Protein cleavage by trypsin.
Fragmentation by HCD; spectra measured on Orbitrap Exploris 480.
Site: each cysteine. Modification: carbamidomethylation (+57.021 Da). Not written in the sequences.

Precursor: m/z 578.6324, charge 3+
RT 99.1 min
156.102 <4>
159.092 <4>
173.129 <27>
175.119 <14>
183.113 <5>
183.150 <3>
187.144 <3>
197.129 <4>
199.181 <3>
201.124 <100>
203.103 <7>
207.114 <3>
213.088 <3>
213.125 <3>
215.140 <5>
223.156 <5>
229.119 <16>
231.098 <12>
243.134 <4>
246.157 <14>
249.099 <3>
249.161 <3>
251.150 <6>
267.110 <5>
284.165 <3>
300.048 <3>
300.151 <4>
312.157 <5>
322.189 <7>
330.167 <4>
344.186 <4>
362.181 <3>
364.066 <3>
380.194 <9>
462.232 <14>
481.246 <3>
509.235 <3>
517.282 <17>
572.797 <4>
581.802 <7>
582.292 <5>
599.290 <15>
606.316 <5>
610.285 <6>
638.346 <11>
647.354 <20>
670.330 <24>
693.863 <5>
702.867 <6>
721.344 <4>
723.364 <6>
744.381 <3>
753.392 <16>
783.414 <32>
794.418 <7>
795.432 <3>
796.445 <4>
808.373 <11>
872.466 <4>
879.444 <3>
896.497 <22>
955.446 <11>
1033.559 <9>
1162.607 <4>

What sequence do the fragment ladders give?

The precursor has m/z 578.6324 and charge 3+, which gives a neutral mass of 1732.875 Da.

y series, C-terminal end first, starting from the mass of water plus a proton (19.018):
y1 175.119: +156.101 = R
y2 246.157: +71.038 = A
y4 462.232: +216.075 = maybe D + T, or E + S; order not shown
y5 599.290: +137.058 = H
y6 670.330: +71.040 = A
y7 783.414: +113.084 = L/I
y8 896.497: +113.083 = L/I
y9 1033.559: +137.062 = H
y10 1162.607: +129.048 = E
Gap between the last y ion and the whole peptide (MH+): 571.28 = an unresolved gap

Take a proton (1.007) as the start and read the b series from the N-terminus:
b2 229.119: +228.112 = maybe D + L/I, or E + V, or M + P; order not shown
b3 330.167: +101.048 = T

b 330.167 plus y 1162.607 differs from the neutral mass plus two protons by 242.12 = maybe E + L/I, or N + Q; order not shown

These singly charged ions give only part of the sequence: <gap 228.112>T<gap 242.12>EHLLAH<gap 216.075>AR. Any L could be I.

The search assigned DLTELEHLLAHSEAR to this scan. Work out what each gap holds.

Gap 228.112 -> DL (228.111)
Gap 242.12 -> EL (242.127)
Gap 216.075 -> SE (216.075)
Its calculated mass is 1732.874 Da, and the precursor gives 1732.875.

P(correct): 99%
Labelled peaks: 175.119 = y1; 187.144 = int. LT-CO; 197.129 = int. LT-H2O; 201.124 = a2; 203.103 = int. TE-CO; 213.088 = int. TE-H2O; 215.140 = int. LT; 223.156 = int. HL-CO; 229.119 = b2; 231.098 = int. TE; 243.134 = int. EL; 246.157 = y2; 249.099 = int. EH-H2O; 251.150 = int. HL; 267.110 = int. EH; 300.151 = y5^2+; 312.157 = b3-H2O; 322.189 = int. LAH; 330.167 = b3; 362.181 = int. LEH-H2O; 380.194 = int. LEH; 462.232 = y4; 509.235 = int. ELEH; 517.282 = y9^2+; 572.797 = y10-H2O^2+; 581.802 = y10^2+; 599.290 = y5; 638.346 = y11^2+; 670.330 = y6; 693.863 = y12-H2O^2+; 702.867 = y12^2+; 744.381 = y13-H2O^2+; 753.392 = y13^2+; 783.414 = y7; 896.497 = y8; 1033.559 = y9; 1162.607 = y10